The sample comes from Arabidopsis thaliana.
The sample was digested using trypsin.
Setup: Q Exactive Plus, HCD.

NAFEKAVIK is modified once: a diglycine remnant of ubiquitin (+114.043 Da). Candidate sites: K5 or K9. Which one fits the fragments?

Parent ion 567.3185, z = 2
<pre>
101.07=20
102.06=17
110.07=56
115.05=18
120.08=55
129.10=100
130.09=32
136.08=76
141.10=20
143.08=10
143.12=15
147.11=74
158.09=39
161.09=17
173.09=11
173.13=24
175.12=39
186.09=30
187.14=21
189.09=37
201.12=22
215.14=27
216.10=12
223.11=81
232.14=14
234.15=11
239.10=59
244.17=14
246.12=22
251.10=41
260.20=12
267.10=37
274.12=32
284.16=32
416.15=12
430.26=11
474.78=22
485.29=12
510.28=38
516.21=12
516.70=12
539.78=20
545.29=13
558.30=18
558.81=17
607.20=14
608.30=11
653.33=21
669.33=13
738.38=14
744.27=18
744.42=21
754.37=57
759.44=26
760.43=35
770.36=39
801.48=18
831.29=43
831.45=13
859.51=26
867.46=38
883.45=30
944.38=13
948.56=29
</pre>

Supporting ion data: y1 at 147.11 and y2 at 260.20. Fit: K5, not K9. Localized to K5: NAFEK[GG]AVIK.

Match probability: 98%
Peak annotations:
mz,ion
102.06,imm. E
120.08,imm. F
129.10,y1-H2O
130.09,y1-NH3
147.11,y1
158.09,a2
186.09,b2
260.20,y2
474.78,y7++
558.81,p-NH3++
801.48,y6
948.56,y7